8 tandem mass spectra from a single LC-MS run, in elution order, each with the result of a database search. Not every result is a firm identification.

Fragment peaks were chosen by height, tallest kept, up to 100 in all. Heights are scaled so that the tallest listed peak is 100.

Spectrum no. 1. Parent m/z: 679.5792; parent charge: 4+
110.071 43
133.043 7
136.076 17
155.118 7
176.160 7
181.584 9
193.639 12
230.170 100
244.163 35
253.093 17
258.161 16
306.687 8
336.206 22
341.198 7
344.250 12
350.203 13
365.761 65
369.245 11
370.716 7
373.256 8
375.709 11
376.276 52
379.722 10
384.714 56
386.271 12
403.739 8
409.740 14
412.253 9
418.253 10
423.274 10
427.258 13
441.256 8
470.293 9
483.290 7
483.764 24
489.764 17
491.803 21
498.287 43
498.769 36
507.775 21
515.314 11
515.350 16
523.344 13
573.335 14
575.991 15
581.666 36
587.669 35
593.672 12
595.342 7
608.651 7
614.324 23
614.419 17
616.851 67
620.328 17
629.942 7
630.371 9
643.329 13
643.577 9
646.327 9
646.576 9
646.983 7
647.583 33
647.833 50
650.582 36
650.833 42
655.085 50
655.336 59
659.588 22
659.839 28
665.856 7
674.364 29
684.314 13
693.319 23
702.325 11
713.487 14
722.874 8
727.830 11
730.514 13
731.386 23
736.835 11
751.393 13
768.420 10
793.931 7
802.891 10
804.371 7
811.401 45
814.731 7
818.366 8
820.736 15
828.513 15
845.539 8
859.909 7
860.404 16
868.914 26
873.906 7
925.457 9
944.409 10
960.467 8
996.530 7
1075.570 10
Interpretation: [+229.1629]-REPSS[+79.9663]IDC[+57.0215]NDSYHDVVRK[+229.1629]
Chance of being right: 80%
Also possible: [+229.1629]-REPS[+79.9663]SIDC[+57.0215]NDSYHDVVRK[+229.1629] 20%
Too few site-determining ions to place the modification firmly.
Protein: Deubiquitinating enzyme MINDY-3/4 conserved domain-containing protein (PF3D7_0630600, C6KTE1)
Position in protein: 62-79
What each peak is (first sequence):
  230.170 cleaved tag
  616.851 y(8) 2+
  365.761 y(4) 2+
  655.336 precursor-H3PO4 4+ isotope
  384.714 b(5)-H3PO4 2+
  376.276 y(1)
  655.085 precursor-H3PO4 4+
  811.401 y(11) 2+
  110.071 immonium H
  498.287 b(2)-NH3
  498.769 b(7)-H3PO4 2+
  674.364 y(9) 2+
  868.914 y(12) 2+
  731.386 y(10) 2+
  693.319 b(10)-H3PO4 2+
  491.803 y(6) 2+
  136.076 immonium Y
  253.093 int HD
  614.419 y(3)-NH3
  258.161 b(2) 2+
  860.404 y(12)-NH3 2+
  515.350 y(2)-NH3
  828.513 y(5)-NH3
  713.487 y(4)-NH3
  573.335 y(7) 2+
  730.514 y(4)
  350.203 b(4) 2+
  386.271 b(1)
  193.639 b(1) 2+
  736.835 b(11)-H3PO4 2+
  515.314 b(2)
  768.420 b(5)-H3PO4
  802.891 y(11)-NH3 2+
  944.409 b(14)-H3PO4 2+
  423.274 y(5) 2+
  925.457 y(13) 2+
  722.874 y(10)-NH3 2+
  845.539 y(5)
  306.687 b(3) 2+
  441.256 b(6)-H3PO4 2+
  818.366 b(12)-H3PO4 2+
  996.530 b(7)-H3PO4
  595.342 b(3)-NH3
  341.198 b(4)-H2O 2+
  483.290 y(6)-NH3 2+
  133.043 immonium C(cam)
  859.909 y(12)-H2O 2+
  665.856 y(9)-NH3 2+

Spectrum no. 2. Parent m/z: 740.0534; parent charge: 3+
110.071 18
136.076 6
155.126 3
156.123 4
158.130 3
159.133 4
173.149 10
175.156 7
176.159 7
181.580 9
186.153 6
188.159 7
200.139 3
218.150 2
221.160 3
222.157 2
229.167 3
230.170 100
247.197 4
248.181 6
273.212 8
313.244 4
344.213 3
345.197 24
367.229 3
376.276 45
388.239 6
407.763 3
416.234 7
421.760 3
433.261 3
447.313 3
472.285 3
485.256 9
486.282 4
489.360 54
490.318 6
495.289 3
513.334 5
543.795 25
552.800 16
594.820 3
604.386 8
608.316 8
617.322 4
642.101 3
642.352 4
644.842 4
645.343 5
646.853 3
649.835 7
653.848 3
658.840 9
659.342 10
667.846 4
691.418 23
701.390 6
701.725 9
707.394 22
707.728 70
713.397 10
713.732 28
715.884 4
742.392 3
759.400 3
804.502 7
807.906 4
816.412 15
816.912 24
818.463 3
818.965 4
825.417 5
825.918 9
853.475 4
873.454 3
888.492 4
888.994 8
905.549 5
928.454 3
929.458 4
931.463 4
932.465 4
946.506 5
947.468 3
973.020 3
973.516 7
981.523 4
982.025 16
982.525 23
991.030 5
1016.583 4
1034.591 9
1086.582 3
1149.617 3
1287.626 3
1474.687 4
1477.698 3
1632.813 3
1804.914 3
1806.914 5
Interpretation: [+229.1629]-DAS[+79.9663]K[+229.1629]EDETISDIK[+229.1629]
Chance of being right: 99%
Error: -0.1 ppm
Intensity explained: 49%
Protein: Uncharacterized protein (PF3D7_1013200, Q8IJR3)
Position in protein: 332-344
What each peak is:
  230.170 cleaved tag
  489.360 y(2)
  376.276 y(1)
  543.795 b(6)-H3PO4 2+
  345.197 b(1)
  816.912 b(11)-H3PO4 2+ isotope
  691.418 y(4)
  707.394 precursor-H3PO4 3+
  816.412 b(11)-H3PO4 2+
  659.342 b(8)-H3PO4 2+ isotope
  1034.591 y(7)
  485.256 b(3)-H3PO4
  658.840 b(8)-H3PO4 2+
  604.386 y(3)
  608.316 b(7)-H3PO4 2+
  888.994 y(12)-H3PO4 2+ isotope
  416.234 b(2)
  804.502 y(5)
  388.239 a(2)
  905.549 y(6)
  1016.583 y(7)-H2O
  486.282 b(5)-H3PO4 2+
  888.492 y(12)-H3PO4 2+
  818.965 y(10) 2+ isotope
  1086.582 b(6)-H3PO4
  421.760 b(4)-H3PO4 2+
  1149.617 y(8)
  818.463 y(10) 2+

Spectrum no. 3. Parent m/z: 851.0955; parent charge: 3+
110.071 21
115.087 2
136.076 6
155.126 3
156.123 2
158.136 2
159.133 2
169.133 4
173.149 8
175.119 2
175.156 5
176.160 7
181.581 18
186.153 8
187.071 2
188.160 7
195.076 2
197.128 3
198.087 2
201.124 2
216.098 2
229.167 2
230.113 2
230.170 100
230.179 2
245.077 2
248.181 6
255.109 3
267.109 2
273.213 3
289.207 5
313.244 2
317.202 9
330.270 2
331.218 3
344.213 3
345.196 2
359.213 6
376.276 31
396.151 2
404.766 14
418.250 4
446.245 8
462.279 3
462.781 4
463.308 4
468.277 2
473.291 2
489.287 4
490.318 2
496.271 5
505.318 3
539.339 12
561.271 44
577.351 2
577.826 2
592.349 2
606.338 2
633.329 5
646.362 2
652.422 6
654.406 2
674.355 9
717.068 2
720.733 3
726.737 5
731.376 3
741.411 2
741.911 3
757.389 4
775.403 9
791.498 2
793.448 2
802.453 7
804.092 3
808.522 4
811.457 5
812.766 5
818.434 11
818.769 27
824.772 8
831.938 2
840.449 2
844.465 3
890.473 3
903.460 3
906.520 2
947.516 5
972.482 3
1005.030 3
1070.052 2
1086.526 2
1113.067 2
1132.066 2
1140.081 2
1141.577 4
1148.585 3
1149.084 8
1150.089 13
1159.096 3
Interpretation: [+229.1629]-SEDITQS[+79.9663]NTLTEDRIYK[+229.1629]
Chance of being right: 90%
Error: +1.0 ppm
Intensity explained: 53%
Protein: Pre-mRNA-splicing factor CWC24, putative (PF3D7_1443800, Q8IL33)
Position in protein: 110-126
What each peak is:
  230.170 cleaved tag
  561.271 b(3)
  376.276 y(1)
  818.769 precursor-H3PO4 3+ isotope
  404.766 y(4) 2+
  539.339 y(2)
  818.434 precursor-H3PO4 3+
  775.403 b(5)
  674.355 b(4)
  317.202 b(1)
  446.245 b(2)
  136.076 immonium Y
  652.422 y(3)
  289.207 a(1)
  418.250 a(2)
  808.522 y(4)
  757.389 b(5)-H2O
  462.279 y(5) 2+
  741.911 y(10) 2+ isotope
  972.482 b(7)-H3PO4
  890.473 y(13)-H3PO4 2+
  903.460 b(6)
  906.520 y(5)-NH3
  1086.526 b(8)-H3PO4
  791.498 y(4)-NH3
  741.411 y(10) 2+
  646.362 a(4)

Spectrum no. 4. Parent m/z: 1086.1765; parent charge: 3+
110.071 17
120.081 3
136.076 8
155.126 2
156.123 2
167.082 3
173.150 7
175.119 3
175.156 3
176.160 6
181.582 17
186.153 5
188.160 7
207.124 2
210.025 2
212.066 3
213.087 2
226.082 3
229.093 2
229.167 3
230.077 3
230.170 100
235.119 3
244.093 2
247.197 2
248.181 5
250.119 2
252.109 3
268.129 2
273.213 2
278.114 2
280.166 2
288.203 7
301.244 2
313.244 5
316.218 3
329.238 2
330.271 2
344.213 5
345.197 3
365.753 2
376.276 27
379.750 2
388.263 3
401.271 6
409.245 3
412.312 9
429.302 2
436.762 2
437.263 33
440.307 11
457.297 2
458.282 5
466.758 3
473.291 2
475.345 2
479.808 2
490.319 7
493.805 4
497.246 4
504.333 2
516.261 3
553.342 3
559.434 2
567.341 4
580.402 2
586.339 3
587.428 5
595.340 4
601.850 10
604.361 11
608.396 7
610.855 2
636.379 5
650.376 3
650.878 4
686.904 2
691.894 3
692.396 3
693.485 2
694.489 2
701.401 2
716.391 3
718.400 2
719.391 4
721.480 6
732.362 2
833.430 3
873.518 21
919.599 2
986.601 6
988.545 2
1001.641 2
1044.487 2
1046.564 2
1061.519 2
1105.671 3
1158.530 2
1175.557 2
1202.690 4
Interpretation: [+229.1629]-K[+229.1629]GNDLFS[+79.9663]PTSSS[+79.9663]IENNNNDNNK[+229.1629]
Chance of being right: 30%
Also possible: [+229.1629]-K[+229.1629]GNDLFS[+79.9663]PTSS[+79.9663]SIENNNNDNNK[+229.1629] 30%; [+229.1629]-K[+229.1629]GNDLFS[+79.9663]PTS[+79.9663]SSIENNNNDNNK[+229.1629] 25%; [+229.1629]-K[+229.1629]GNDLFS[+79.9663]PT[+79.9663]SSSIENNNNDNNK[+229.1629] 15%
Too few site-determining ions to place the modification firmly.
Protein: RNA helicase (PF3D7_1459000, Q8IKP1)
Position in protein: 292-313
What each peak is (first sequence):
  230.170 cleaved tag
  437.263 b(4) 2+
  376.276 y(1)
  873.518 b(4)
  604.361 y(3)
  601.850 b(7)-H3PO4 2+
  490.319 y(2)
  986.601 b(5)
  587.428 b(1)
  493.805 b(5) 2+
  1202.690 b(7)-H3PO4
  650.878 b(8)-H3PO4 2+ isotope
  567.341 b(6) 2+
  719.391 y(4)
  833.430 y(5)
  120.081 immonium F
  650.376 b(8)-H3PO4 2+
  559.434 a(1)
  473.291 y(2)-NH3
  1061.519 y(7)
  379.750 b(3) 2+
  1044.487 y(7)-NH3
  1175.557 y(8)
  1158.530 y(8)-NH3

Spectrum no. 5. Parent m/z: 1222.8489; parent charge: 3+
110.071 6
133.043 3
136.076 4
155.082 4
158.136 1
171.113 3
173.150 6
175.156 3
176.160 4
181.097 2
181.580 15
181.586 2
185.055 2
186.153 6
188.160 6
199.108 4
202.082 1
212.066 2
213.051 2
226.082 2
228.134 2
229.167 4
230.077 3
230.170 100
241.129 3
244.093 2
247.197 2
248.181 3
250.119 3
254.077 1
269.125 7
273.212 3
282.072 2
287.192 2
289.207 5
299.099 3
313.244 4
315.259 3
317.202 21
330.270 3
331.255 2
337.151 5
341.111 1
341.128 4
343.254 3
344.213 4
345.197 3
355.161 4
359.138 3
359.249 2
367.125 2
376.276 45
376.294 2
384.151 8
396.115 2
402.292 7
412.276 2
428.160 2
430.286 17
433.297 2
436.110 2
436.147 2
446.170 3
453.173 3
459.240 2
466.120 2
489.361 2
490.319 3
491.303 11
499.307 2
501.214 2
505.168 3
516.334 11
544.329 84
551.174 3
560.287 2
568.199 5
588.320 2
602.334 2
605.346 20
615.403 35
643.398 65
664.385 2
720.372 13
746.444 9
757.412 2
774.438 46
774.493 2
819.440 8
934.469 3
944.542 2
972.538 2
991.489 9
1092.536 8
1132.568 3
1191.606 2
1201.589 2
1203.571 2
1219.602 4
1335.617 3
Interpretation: [+229.1629]-SLNVMPTC[+57.0215]SMPGNDS[+79.9663]DSNDNETGDVDNDK[+229.1629]
Chance of being right: 45%
Also possible: [+229.1629]-SLNVMPTC[+57.0215]SMPGNDSDS[+79.9663]NDNETGDVDNDK[+229.1629] 45%; [+229.1629]-SLNVMPTC[+57.0215]S[+79.9663]MPGNDSDSNDNETGDVDNDK[+229.1629] 5%
Too few site-determining ions to place the modification firmly.
Protein: Translocon component PTEX150 (PF3D7_1436300, Q8ILA1)
Position in protein: 28-56
What each peak is (first sequence):
  230.170 cleaved tag
  544.329 b(3)
  643.398 b(4)
  774.438 b(5)
  376.276 y(1)
  615.403 a(4)
  317.202 b(1)
  605.346 y(3)
  430.286 b(2)
  720.372 y(4)
  491.303 y(2)
  516.334 a(3)
  746.444 a(5)
  991.489 y(7)
  819.440 y(5)
  384.151 int PGND
  1092.536 y(8)
  269.125 int PGN
  402.292 a(2)
  289.207 a(1)
  155.082 int PG
  1219.602 b(9)
  341.128 int PTC[+57.0215]-H2O
  199.108 int PT
  230.077 int ND
  446.170 int PTC[+57.0215]S
  1132.568 b(8)
  1335.617 y(10)
  171.113 int PT-CO
  934.469 y(6)
  359.138 int PTC[+57.0215]
  133.043 immonium C(cam)
  226.082 int NE-H2O
  588.320 y(3)-NH3
  972.538 b(7)
  244.093 int NE
  181.097 int PT-H2O
  757.412 b(5)-NH3
  1203.571 y(9)-H2O
  359.249 y(1)-NH3
  1191.606 a(9)
  412.276 b(2)-H2O
  228.134 int LN
  944.542 a(7)
  1201.589 b(9)-H2O
  202.082 int SN

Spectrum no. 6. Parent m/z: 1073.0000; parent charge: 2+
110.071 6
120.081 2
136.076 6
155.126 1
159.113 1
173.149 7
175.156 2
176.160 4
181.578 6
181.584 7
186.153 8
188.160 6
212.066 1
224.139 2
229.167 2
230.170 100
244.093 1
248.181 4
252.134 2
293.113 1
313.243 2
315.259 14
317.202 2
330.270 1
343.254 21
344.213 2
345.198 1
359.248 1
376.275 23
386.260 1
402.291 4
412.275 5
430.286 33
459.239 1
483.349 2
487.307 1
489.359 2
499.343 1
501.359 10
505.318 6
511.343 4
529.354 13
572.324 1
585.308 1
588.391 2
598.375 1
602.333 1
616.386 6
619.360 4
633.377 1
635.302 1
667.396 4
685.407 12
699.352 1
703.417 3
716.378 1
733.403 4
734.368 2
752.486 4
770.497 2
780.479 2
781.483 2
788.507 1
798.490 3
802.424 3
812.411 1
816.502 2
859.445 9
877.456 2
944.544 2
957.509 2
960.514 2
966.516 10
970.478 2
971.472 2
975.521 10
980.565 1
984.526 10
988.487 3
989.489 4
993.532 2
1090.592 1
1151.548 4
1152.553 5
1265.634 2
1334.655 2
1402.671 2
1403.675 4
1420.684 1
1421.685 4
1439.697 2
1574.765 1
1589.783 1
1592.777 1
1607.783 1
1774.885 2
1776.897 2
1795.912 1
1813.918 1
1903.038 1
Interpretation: [+229.1629]-LSVSS[+79.9663]IYEGS[+79.9663]NNEK[+229.1629]
Chance of being right: 75%
Also possible: [+229.1629]-LSVSSIY[+79.9663]EGS[+79.9663]NNEK[+229.1629] 25%
Too few site-determining ions to place the modification firmly.
Protein: Polyadenylate-binding protein-interacting protein 1, putative (PF3D7_1107300, Q8IIS9)
Position in protein: 1426-1439
What each peak is (first sequence):
  230.170 cleaved tag
  430.286 b(2)
  376.275 y(1)
  343.254 b(1)
  315.259 a(1)
  529.354 b(3)
  685.407 b(5)-H3PO4
  501.359 a(3)
  859.445 y(6)-H3PO4
  505.318 y(2)
  136.076 immonium Y
  616.386 b(4)
  412.275 b(2)-H2O
  1152.553 y(8)-H3PO4 isotope
  402.291 a(2)
  733.403 y(4)
  619.360 y(3)
  511.343 b(3)-H2O
  1151.548 y(8)-H3PO4
  988.487 y(7)-H3PO4
  798.490 b(6)-H3PO4
  802.424 y(5)-H3PO4
  588.391 a(4)
  1090.592 b(8)-H3PO4
  716.378 y(4)-NH3
  487.307 y(2)-H2O
  602.333 y(3)-NH3
  598.375 b(4)-H2O
  359.248 y(1)-NH3

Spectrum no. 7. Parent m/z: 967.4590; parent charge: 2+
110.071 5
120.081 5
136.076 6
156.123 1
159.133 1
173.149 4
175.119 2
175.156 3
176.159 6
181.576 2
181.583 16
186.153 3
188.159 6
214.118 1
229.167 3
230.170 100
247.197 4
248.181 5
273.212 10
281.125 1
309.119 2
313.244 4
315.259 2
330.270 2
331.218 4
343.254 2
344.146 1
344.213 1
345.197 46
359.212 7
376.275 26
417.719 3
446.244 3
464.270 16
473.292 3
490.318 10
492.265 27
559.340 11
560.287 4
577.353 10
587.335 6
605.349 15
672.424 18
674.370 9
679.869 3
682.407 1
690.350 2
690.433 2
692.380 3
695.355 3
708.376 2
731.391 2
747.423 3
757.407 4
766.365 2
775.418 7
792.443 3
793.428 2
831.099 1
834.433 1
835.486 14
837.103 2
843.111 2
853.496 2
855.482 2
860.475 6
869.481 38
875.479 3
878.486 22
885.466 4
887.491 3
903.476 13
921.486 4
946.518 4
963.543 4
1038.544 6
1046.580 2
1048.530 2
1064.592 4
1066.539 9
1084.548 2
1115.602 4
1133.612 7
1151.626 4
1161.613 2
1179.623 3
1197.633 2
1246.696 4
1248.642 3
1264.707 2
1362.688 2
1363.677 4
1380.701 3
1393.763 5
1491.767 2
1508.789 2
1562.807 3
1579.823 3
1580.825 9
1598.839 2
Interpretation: [+229.1629]-DFLS[+79.9663]TQYLS[+79.9663]NK[+229.1629]
Chance of being right: 75%
Also possible: [+229.1629]-DFLST[+79.9663]QYLS[+79.9663]NK[+229.1629] 25%
Too few site-determining ions to place the modification firmly.
Protein: Basal complex transmembrane protein 2 (PF3D7_0704100, C0H4K4)
Position in protein: 779-789
What each peak is (first sequence):
  230.170 cleaved tag
  345.197 b(1)
  492.265 b(2)
  376.275 y(1)
  672.424 y(4)-H3PO4
  464.270 a(2)
  605.349 b(3)
  835.486 y(5)-H3PO4
  903.476 b(6)-H3PO4
  559.340 y(3)-H3PO4
  490.318 y(2)
  577.353 a(3)
  674.370 b(4)-H3PO4
  1066.539 b(7)-H3PO4
  775.418 b(5)-H3PO4
  136.076 immonium Y
  587.335 b(3)-H2O
  120.081 immonium F
  1064.592 y(7)-H3PO4
  963.543 y(6)-H3PO4
  1179.623 b(8)-H3PO4
  473.292 y(2)-NH3

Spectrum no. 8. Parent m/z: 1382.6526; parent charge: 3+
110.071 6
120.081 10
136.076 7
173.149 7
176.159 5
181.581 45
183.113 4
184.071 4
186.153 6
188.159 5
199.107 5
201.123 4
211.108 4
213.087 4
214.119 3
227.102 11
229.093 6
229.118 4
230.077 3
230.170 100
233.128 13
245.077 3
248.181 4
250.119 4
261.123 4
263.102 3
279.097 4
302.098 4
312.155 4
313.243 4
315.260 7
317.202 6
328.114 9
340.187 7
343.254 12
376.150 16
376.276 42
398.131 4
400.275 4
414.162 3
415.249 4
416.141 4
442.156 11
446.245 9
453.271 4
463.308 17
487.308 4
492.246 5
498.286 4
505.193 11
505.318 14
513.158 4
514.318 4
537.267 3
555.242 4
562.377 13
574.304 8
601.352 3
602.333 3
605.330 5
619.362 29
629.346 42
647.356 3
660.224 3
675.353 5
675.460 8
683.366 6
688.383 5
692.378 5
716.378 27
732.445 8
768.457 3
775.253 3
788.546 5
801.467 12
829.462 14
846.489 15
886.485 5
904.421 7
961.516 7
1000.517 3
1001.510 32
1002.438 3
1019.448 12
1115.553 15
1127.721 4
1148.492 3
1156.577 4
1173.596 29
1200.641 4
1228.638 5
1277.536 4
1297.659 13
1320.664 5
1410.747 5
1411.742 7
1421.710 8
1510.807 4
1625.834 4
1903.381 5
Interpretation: [+229.1629]-LGNDSIGDNIS[+79.9663]IVDFNGENNVEVTFPDDNINEK[+229.1629]
Chance of being right: 98%
Error: -3.9 ppm
Intensity explained: 60%
Protein: Uncharacterized protein (PF3D7_0402400, Q8I202)
Position in protein: 122-154
What each peak is:
  230.170 cleaved tag
  376.276 y(1)
  629.346 b(4)
  1001.510 b(8)
  1173.596 y(8)
  619.362 y(3)
  716.378 b(5)
  846.489 y(5)
  1115.553 b(9)
  505.318 y(2)
  829.462 b(6)
  1297.659 b(11)-H3PO4
  801.467 a(6)
  343.254 b(1)
  442.156 int PDDN
  120.081 immonium F
  328.114 int PDD
  732.445 y(4)
  1421.710 y(10)
  315.260 a(1)
  961.516 y(6)
  1411.742 b(12)-H3PO4 isotope
  229.093 int NN
  886.485 b(7)
  1320.664 y(9)
  1410.747 b(12)-H3PO4
  1228.638 b(10)
  688.383 a(5)
  183.113 int SI-H2O
  514.318 b(3)
  1156.577 y(8)-NH3
  201.123 int SI
  211.108 int VE-H2O
  229.118 int VE
  1200.641 a(10)
  213.087 int PD
  400.275 b(2)
  487.308 y(2)-H2O
  555.242 int PDDNI
  602.333 y(3)-NH3
  263.102 int DF
  601.352 y(3)-H2O
  230.077 int ND
  214.119 int NV

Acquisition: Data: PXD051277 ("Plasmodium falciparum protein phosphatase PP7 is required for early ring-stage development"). The sample was obtained from Plasmodium falciparum 3D7. Conditions of this sample: strain: 3D7 DiCre PP7-HA:loxP; material: schizonts (saponin-lysed parasite pellet); medium: RPMI 1640 with Albumax II in human erythrocytes; extract: SMOAC phosphopeptide enrichment, basic reversed-phase fractionation; tmt channels: vehicle (DMSO) vs rapamycin-induced PP7 disruption, 5 each; fraction: fraction 4. Digestion enzyme: trypsin. Instrument and fragmentation method: Orbitrap Eclipse, HCD.